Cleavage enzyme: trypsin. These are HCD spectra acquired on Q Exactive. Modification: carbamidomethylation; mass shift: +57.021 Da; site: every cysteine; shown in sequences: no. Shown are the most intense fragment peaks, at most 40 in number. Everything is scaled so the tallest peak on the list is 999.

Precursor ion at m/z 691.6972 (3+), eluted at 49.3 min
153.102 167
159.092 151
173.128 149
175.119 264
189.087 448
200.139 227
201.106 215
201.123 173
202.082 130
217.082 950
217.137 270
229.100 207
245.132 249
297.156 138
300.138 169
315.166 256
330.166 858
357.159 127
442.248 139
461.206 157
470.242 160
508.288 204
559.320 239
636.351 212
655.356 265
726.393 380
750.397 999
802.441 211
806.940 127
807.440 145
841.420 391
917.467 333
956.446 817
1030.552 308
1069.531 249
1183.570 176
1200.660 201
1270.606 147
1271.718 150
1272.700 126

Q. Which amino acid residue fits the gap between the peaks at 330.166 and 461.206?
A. The interval measures 131.040 and matches methionine (M), residue mass 131.040.

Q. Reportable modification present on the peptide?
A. No modifications to list.

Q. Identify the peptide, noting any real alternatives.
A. {"SELMIPMAGLIDKDAELAR": "99%"}

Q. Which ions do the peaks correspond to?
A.
- y(14)++, 750.397
- b(2), 217.082
- b(3), 330.166
- a(2), 189.087
- y(8), 917.467
- y(9), 1030.552
- int(LM-CO), 217.137
- y(1), 175.119
- int(LM), 245.132
- y(5), 559.320
- int(PM-CO), 201.106
- y(12)++, 636.351
- y(7), 802.441
- int(PM), 229.100
- y(11), 1200.660
- int(PMA), 300.138
- int(PMAGL), 470.242
- b(4), 461.206
- y(15)++ iso1, 807.440
- int(PMAG), 357.159
- y(15)++, 806.940
Probable co-eluting peptide: LSNLDDAFSVFR (2+), giving b(2) 201.123, b(3) 315.166, y(4) 508.288, y(5) 655.356, y(6) 726.393, y(7) 841.420, y(8) 956.446, y(9) 1069.531, y(10) 1183.570, y(11) 1270.606